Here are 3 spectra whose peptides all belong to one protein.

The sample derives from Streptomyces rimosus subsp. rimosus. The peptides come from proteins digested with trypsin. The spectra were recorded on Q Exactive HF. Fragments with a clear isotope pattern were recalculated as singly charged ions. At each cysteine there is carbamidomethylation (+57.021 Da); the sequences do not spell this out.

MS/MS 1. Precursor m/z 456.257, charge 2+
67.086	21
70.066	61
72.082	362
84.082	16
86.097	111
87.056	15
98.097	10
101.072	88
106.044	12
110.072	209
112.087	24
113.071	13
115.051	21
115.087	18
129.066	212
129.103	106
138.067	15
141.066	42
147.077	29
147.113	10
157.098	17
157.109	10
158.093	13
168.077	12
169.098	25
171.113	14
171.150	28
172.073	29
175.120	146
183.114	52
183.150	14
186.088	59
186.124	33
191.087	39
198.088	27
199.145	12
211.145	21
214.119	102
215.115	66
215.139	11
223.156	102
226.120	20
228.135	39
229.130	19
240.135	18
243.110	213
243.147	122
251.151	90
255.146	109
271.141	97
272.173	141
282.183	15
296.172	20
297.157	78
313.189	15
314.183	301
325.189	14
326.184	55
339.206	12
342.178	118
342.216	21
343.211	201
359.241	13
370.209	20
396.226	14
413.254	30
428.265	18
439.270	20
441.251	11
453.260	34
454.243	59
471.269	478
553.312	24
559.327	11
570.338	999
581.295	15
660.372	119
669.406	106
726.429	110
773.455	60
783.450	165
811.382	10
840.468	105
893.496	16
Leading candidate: AGGGVVQAPR (0.99)
Peak annotations:
mz,ion
570.338,y5
471.269,y4
72.082,Imm-V
314.183,a5
243.110,b4
129.066,b2
343.211,y3
783.450,y8
175.120,y1
272.173,y2
342.178,b5
726.429,y7
255.146,y2-NH3
669.406,y6
129.103,internal-GV-CO
840.468,y9
214.119,internal-GGV
271.141,internal-GGGV
101.072,a2
297.157,internal-QAP
215.115,a4
70.066,Imm-P
454.243,y4-NH3
186.088,b3
326.184,y3-NH3
228.135,internal-VQ
453.260,y4-H2O
413.254,a6
172.073,internal-GGG
171.150,internal-VV-CO
169.098,internal-AP
553.312,y5-NH3
112.087,Imm-R-NH3
115.051,internal-GG
157.098,internal-GV
313.189,internal-GGVV
87.056,internal-GG-CO
396.226,internal-VQAP
158.093,a3
199.145,internal-VV
168.077,b3-H2O
441.251,b6
157.109,y1-H2O

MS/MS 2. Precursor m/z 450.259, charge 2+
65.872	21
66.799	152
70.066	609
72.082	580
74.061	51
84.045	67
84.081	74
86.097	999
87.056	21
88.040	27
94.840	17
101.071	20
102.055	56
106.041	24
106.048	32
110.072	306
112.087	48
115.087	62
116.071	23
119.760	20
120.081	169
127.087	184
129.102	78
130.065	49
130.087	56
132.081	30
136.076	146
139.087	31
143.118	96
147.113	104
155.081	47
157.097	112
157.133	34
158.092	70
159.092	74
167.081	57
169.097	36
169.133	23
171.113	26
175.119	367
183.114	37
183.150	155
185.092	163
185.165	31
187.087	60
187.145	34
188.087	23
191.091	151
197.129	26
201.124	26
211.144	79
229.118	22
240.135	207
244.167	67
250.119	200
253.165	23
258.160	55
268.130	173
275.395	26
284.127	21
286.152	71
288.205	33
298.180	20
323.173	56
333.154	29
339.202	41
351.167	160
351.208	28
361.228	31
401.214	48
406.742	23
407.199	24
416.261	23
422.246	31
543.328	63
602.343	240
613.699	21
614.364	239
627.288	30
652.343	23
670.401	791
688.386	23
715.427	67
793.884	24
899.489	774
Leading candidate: SPIWLQR (0.95)
Peak annotations:
mz,ion
86.097,Imm-L/I
70.066,Imm-P
175.119,y1
602.343,y4
185.092,b2
157.097,a2
159.092,Imm-W
286.152,y2-NH3
158.092,y1-NH3
715.427,y5
84.045,Imm-Q-NH3
167.081,b2-H2O
112.087,Imm-R-NH3
416.261,y3
406.742,y6++
101.071,Imm-Q
298.180,b3

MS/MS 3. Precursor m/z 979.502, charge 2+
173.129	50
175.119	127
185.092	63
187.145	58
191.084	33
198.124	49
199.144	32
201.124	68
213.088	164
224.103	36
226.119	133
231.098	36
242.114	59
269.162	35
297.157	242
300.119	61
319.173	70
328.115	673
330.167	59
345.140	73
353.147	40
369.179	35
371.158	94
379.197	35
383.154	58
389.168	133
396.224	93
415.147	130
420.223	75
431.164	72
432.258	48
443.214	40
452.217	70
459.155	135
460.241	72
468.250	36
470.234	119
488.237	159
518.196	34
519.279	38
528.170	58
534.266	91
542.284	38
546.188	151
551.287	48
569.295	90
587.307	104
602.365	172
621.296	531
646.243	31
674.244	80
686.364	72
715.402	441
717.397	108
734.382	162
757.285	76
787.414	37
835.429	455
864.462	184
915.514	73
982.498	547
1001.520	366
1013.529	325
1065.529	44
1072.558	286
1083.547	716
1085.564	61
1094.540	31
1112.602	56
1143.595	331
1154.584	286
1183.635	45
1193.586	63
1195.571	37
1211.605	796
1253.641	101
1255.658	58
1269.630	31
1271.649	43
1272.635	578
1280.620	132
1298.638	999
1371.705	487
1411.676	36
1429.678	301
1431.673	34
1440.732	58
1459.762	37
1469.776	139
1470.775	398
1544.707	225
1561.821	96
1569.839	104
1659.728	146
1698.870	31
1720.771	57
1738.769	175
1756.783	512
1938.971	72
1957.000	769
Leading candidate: GTTEVVVEAAHFDAVSVAR (0.99)
Peak annotations:
mz,ion
1272.635,y12
1371.705,y13
1470.775,y14
1001.520,y9
1143.595,y11
1072.558,y10
864.462,y8
602.365,y6
488.237,b5
389.168,b4
175.119,y1
717.397,y7
587.307,b6
1569.839,y15
371.158,b4-H2O
569.295,b6-H2O
460.241,a5
242.114,b3-H2O
330.167,internal-TEV
432.258,y4

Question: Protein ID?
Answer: Phenylalanine--tRNA ligase beta subunit (pheT, A0ABY3ZAC5).

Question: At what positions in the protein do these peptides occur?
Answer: SPIWLQR (239-245), GTTEVVVEAAHFDAVSVAR (347-365), AGGGVVQAPR (736-745).

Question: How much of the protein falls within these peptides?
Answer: 36 of 842 residues, which is 4%.